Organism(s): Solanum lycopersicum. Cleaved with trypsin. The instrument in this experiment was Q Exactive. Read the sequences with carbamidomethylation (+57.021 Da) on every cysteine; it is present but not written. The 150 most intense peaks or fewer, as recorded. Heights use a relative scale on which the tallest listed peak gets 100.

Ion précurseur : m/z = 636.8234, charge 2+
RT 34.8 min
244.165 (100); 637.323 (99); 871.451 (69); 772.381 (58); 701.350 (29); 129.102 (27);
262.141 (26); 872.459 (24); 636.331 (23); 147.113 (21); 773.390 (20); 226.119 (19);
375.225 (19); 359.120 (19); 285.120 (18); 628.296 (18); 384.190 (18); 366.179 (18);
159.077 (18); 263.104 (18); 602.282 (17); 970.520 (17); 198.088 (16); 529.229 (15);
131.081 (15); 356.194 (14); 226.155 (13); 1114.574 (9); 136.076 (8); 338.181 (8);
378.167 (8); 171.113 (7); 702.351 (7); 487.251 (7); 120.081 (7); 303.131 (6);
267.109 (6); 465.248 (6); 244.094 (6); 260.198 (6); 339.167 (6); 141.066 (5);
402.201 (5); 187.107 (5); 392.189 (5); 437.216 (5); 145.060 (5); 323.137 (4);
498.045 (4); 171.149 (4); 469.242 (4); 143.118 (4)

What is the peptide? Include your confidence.
  GTGSVVAVDQDPK, probability 99%

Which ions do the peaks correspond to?
* 129.102 = y1-H2O
* 131.081 = a2
* 141.066 = b2-H2O
* 143.118 = int VA-CO
* 145.060 = int GS
* 147.113 = y1
* 159.077 = b2
* 171.113 = int VA
* 187.107 = int SV
* 198.088 = b3-H2O
* 226.155 = y2-H2O
* 244.094 = int DQ
* 244.165 = y2
* 285.120 = b4-H2O
* 303.131 = b4
* 359.120 = int DQD
* 384.190 = b5-H2O
* 402.201 = b5
* 469.242 = y4-H2O
* 487.251 = y4
* 602.282 = y5
* 701.350 = y6
* 702.351 = y6 isotope
* 772.381 = y7
* 773.390 = y7 isotope
* 871.451 = y8
* 872.459 = y8 isotope
* 970.520 = y9
* 1114.574 = y11

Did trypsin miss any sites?
The peptide contains none.

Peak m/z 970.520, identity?
The peak at m/z 970.520 is y9: the last 9 residues (VVAVDQDPK), charge 1+.

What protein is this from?
Uncharacterized protein (LOC101266666, A0A3Q7I593), residues 97 to 109; the same sequence is also encoded elsewhere (other genes: 1).